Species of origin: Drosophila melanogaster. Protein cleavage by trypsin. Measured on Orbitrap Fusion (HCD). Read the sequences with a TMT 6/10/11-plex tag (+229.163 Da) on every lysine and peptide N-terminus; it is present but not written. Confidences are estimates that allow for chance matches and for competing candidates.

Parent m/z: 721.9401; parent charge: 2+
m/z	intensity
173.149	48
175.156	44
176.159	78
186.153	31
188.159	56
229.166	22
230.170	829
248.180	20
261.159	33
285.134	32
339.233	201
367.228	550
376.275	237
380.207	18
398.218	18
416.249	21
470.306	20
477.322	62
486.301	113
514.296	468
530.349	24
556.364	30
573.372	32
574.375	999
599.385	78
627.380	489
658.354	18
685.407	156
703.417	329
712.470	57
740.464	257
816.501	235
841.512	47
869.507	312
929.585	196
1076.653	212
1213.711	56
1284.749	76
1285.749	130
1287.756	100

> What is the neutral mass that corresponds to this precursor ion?
1441.866 Da, the result of (m/z minus 1.00728) times 2.

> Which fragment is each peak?
230.170 = cleaved tag; 261.159 = int(FL); 339.233 = a1; 367.228 = b1; 376.275 = y1; 477.322 = y2; 486.301 = a2; 514.296 = b2; 556.364 = y3-H2O; 574.375 = y3; 599.385 = a3; 627.380 = b3; 685.407 = y4-H2O; 703.417 = y4; 712.470 = a4; 740.464 = b4; 816.501 = y5; 841.512 = a5; 869.507 = b5; 929.585 = y6; 1076.653 = y7

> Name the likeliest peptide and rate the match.
HFLIEPTK
Posterior probability: 99%

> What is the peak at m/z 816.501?
Assignment for m/z 816.501: y5, i.e. the last 5 residues (IEPTK), charge 1+.

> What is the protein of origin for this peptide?
Blistery, isoform A (by, Q9VHC3), residues 511 to 518 (shared; other genes: 1).

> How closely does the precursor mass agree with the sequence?
Referenced to the computed m/z of 721.9422, the error is -2.9 ppm.